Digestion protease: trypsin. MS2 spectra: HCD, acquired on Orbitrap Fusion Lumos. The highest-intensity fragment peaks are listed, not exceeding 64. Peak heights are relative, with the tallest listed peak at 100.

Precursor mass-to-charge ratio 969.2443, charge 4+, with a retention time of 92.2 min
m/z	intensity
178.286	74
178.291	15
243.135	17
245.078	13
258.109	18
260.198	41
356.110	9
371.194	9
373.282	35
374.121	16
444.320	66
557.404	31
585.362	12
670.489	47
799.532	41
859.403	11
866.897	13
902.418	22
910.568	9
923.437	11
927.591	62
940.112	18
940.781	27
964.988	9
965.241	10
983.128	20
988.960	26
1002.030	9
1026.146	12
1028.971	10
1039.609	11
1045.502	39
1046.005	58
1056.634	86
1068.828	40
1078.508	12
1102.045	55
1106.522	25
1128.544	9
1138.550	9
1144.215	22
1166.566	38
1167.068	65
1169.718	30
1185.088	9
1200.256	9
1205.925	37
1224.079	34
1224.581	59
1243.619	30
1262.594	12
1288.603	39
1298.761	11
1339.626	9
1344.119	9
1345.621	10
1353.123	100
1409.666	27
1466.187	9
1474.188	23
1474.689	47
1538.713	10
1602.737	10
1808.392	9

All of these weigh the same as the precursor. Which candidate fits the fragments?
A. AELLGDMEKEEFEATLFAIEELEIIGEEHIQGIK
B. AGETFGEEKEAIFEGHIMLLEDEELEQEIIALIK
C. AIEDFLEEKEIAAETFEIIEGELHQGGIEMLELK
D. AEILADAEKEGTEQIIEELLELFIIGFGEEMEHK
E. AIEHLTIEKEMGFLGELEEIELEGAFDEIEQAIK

AGETFGEEKEAIFEGHIMLLEDEELEQEIIALIK, candidate B. Totals of matched b and y ions: 2 for A, 33 for B, 2 for C, 0 for D and 1 for E.

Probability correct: 99%
Fragment annotation:
1353.123	b24++
1056.634	y9
444.320	y4
1167.068	b21++ isotope
927.591	y8
1224.581	b22++ isotope
1046.005	b19++ isotope
1102.045	b20++
670.489	y6
1474.689	b26++ isotope
799.532	y7
260.198	y2
1068.828	b28+++
1045.502	b19++
1288.603	b23++
1166.566	b21++
373.282	y3
1224.079	b22++
557.404	y5
1169.718	y10
1409.666	b13
988.960	b18++
1106.522	b29+++
1474.188	b26++
1144.215	b30+++
902.418	b24+++
983.128	b26+++
258.109	b3
940.112	b25+++
243.135	int. LE
374.121	int. EDE
245.078	int. ED
866.897	b16++
585.362	y10++
1262.594	b12
1039.609	y9-NH3
1298.761	y11
923.437	b17++
859.403	b23+++
1538.713	b14
965.241	prec-NH3++++ isotope
1602.737	b28++
1344.119	b24-H2O++
910.568	y8-NH3
356.110	int. EDE-H2O
371.194	int. LEQ
964.988	prec-NH3++++